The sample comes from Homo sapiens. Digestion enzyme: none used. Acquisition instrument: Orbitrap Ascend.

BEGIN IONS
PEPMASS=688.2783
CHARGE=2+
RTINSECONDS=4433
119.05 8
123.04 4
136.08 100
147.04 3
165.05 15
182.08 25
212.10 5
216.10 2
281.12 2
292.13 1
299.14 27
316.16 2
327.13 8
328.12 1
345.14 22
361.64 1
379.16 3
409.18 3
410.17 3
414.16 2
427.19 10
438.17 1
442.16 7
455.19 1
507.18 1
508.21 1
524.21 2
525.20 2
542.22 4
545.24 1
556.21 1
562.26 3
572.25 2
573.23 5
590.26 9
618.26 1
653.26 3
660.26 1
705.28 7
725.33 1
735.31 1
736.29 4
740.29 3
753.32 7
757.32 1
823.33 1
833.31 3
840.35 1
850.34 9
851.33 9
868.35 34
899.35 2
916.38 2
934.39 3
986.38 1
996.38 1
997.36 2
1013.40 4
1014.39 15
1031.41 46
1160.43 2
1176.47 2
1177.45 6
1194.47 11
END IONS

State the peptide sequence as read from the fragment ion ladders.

The precursor has m/z 688.2783 and charge 2+, which gives a neutral mass of 1374.542 Da.

y-ion ladder, read starting at the C-terminus, from H2O plus a proton (19.018):
y1 182.08: +163.06 = Y
y2 345.14: +163.06 = Y
y3 508.21: +163.07 = Y
y ion 934.39: +426.18 = residues left unassigned
Intact peptide (MH+) less the final y ion: 441.16 = residues left unassigned

b ladder from the N-terminus, baseline proton = 1.007:
b2 327.13: +326.12 = maybe Y + Y
b3 442.16: +115.03 = D
b5 653.26: +211.10 = perhaps N + P (order unknown)
b6 740.29: +87.03 = S
b7 868.35: +128.06 = Q
b8 1031.41: +163.06 = Y
b9 1194.47: +163.06 = Y
Last b ion to whole peptide (MH+, less water): 163.07 = Y

So far the sequence reads <326.12>D<211.10>SQYYY, with masses in place of the unread parts.

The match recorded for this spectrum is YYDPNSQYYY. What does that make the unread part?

YY weighs 326.127, for the gap of 326.12.
PN weighs 211.096, for the gap of 211.10.
Calculated mass 1374.540 Da; observed 1374.542 Da.

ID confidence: almost certain
Peak assignments: 136.08 immonium Y, 182.08 y1, 212.10 int PN, 216.10 int SQ, 292.13 int QY, 299.14 a2, 327.13 b2, 345.14 y2, 379.16 int SQY, 414.16 int DPNS, 427.19 int PNSQ, 442.16 b3, 455.19 int QYY, 508.21 y3, 542.22 int SQYY, 590.26 int PNSQY, 618.26 y4-H2O, 653.26 b5, 705.28 y5-H2O, 740.29 b6, 753.32 int PNSQYY, 840.35 a7, 850.34 b7-H2O, 851.33 b7-NH3, 868.35 b7, 916.38 y7-H2O, 934.39 y7, 1013.40 b8-H2O, 1014.39 b8-NH3, 1031.41 b8, 1176.47 b9-H2O, 1177.45 b9-NH3, 1194.47 b9